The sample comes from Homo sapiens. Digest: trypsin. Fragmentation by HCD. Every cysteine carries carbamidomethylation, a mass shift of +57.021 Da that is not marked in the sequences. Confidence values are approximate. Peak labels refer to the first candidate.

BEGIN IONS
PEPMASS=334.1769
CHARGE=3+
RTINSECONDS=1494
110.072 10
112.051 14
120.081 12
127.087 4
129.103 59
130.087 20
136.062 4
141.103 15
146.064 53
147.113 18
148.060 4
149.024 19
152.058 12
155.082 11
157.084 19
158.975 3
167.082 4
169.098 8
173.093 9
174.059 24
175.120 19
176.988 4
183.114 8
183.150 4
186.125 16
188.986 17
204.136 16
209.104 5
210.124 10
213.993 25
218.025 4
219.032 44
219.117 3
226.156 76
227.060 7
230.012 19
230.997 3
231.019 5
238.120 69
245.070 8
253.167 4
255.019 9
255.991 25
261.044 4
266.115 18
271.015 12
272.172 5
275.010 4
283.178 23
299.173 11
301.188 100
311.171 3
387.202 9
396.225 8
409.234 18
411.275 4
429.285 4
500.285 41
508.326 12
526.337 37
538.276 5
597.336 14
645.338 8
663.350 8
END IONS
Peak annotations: {"y1-H2O+": 129.103, "y1-NH3+": 130.087, "a1+": 146.064, "y1+": 147.113, "b1+": 174.059, "y2-H2O+": 186.125, "y2+": 204.136, "y3-H2O+": 283.178, "y3+": 301.188, "y4-H2O+": 411.275, "y4+": 429.285, "y5+": 526.337}
Likeliest peptide: [+42.0106]-METAPKPGK (prob. 99%)
PTMs: acetylation on the N-terminus
Elemental formula: C43H73N11O14S
Monoisotopic mass: 999.5059 Da
Bonds covered: 6 of 8
From protein: WD repeat-containing protein 46 (WDR46, O15213)
Protein positions: 1-9
Species: Homo sapiens
Measured neutral mass: 999.509 Da